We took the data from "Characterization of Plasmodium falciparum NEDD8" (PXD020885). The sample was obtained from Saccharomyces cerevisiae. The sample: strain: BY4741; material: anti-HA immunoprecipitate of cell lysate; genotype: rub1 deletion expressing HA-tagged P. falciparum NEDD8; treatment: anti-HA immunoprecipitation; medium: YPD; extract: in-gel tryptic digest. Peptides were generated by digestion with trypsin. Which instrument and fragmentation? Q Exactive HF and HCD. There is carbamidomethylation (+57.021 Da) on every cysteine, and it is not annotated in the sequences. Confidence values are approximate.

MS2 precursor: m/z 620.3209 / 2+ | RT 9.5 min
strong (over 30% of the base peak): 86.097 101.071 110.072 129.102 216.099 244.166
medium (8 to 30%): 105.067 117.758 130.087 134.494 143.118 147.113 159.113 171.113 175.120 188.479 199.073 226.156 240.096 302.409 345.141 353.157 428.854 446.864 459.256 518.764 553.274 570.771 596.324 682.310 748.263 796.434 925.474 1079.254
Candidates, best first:
  VSQESLHSQPK, very high, 99%
Mods: none; Explained intensity: 61%; Bonds covered: 5 of 10; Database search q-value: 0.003; Source protein: Eisosome protein SEG1 (SEG1, Q04279); Protein's organism: Saccharomyces cerevisiae; Precursor neutral mass: 1238.627 Da
Peak labels:
- y1 +K, 147.113
- y2 +P, 244.166
- y4 +SQ, 459.256
- y7 +SLH, 796.434
- y8 +E, 925.474
- y1-H2O, 129.102
- y1-NH3, 130.087
- y2-H2O, 226.156
- a2, 159.113
- int. SQ, 216.099
- int. SQE, 345.141
- int. HSQ, 353.157
- imm. L/I, 86.097
- imm. Q, 101.071
- imm. H, 110.072